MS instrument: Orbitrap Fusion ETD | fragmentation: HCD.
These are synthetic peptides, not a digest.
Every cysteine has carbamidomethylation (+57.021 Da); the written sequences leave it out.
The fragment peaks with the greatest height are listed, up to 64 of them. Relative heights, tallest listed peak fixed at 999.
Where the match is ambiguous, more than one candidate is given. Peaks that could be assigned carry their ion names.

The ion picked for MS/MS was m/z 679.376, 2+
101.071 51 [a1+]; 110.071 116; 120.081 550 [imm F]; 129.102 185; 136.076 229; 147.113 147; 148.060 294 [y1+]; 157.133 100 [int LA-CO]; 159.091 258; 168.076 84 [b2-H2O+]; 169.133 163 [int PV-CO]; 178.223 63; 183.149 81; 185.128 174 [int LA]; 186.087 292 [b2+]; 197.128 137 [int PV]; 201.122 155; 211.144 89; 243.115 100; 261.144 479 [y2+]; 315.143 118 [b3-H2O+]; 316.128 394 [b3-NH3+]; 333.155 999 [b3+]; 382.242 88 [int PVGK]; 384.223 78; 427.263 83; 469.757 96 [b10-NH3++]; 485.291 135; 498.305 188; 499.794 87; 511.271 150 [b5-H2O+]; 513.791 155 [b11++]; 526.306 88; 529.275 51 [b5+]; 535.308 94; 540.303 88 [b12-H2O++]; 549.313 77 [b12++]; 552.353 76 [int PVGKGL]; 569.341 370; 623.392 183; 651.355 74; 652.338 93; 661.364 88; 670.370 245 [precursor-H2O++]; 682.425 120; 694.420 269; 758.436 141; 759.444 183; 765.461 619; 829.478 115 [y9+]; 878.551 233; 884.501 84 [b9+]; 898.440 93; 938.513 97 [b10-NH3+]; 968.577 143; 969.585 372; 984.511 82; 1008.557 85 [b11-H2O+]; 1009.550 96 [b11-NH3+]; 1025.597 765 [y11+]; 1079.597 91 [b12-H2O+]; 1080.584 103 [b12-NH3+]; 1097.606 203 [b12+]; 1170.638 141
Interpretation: QGFPVGKGLAAALE
Probability: 0.99
Calculated mass: 1356.7402 Da
Backbone bonds with an ion: 7 of 13
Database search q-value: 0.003
Measured neutral mass: 1356.737 Da
Peptide ends: one end was not made by the enzyme